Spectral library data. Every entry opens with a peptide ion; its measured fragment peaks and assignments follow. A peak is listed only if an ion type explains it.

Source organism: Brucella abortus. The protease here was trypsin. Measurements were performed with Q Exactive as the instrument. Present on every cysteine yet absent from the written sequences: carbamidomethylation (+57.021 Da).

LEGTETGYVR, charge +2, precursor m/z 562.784
1011.485  23% (y9)
993.455  9% (y9-H2O)
882.433  100% (y8)
864.424  7% (y8-H2O)
825.408  11% (y7)
724.368  17% (y6)
706.351  4% (y6-H2O)
688.324  3% (b7)
595.323  31% (y5)
494.275  18% (y4)
243.134  19% (b2)
215.139  50% (a2)
175.120  13% (y1)
136.076  2% (imm. Y)
Estimated probability: 0.99

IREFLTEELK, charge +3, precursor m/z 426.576
1000.507  4% (b8-H2O)
732.417  4% (y6)
659.387  23% (b5)
631.395  19% (a5)
619.331  56% (y5)
573.811  2% (y9-H2O²⁺)
546.302  100% (b4)
529.283  3% (b4-NH3)
500.275  13% (y4-H2O)
420.572  9% (precursor-H2O³⁺)
399.235  36% (b3)
389.239  11% (y3)
380.723  2% (b6²⁺)
371.233  24% (a3)
270.192  7% (b2)
253.166  15% (b2-NH3)
242.186  3% (y2-H2O)
147.113  28% (y1)
130.087  14% (y1-NH3)
129.103  24% (y1-H2O)
120.081  67% (imm. F)
Estimated probability: 0.99

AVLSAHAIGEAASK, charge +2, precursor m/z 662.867
1154.613  48% (y12)
1091.584  16% (b12)
1041.539  78% (y11)
1020.538  30% (b11)
954.502  38% (y10)
949.515  28% (b10)
883.470  100% (y9)
746.407  85% (y8)
675.368  59% (y7)
650.359  52% (b7)
627.353  12% (y13²⁺)
577.812  90% (y12²⁺)
562.286  62% (y6)
521.273  60% (y11²⁺)
442.237  48% (y9²⁺)
376.219  30% (y4)
367.172  12% (internal SAHA)
353.218  14% (b4-H2O)
305.182  29% (y3)
284.198  32% (b3)
272.161  11% (internal LSA)
234.146  68% (y2)
216.135  9% (y2-H2O)
209.103  16% (internal AH)
187.072  16% (internal GE)
171.113  83% (b2)
159.077  47% (internal SA)
147.113  52% (y1)
143.118  84% (a2)
129.103  59% (y1-H2O)
Estimated probability: 0.99

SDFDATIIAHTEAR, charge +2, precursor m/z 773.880
1197.629  28% (y11)
1082.597  33% (y10)
1011.562  67% (y9)
910.514  56% (y8)
797.429  100% (y7)
764.882  7% (precursor-H2O²⁺)
732.329  14% (b7-H2O)
684.343  69% (y6)
672.855  4% (y12²⁺)
637.253  11% (b6)
619.238  21% (b6-H2O)
613.306  38% (y5)
596.273  4% (y5-NH3)
536.202  11% (b5)
506.290  5% (y9²⁺)
476.248  12% (y4)
465.163  20% (b4)
455.759  7% (y8²⁺)
378.131  5% (internal DFD)
334.142  6% (internal FDA)
288.122  4% (internal DAT)
263.105  16% (internal DF)
246.157  16% (y2)
235.109  4% (internal DF-CO)
203.067  18% (b2)
187.073  4% (internal DA)
120.081  41% (imm. F)
Estimated probability: 0.99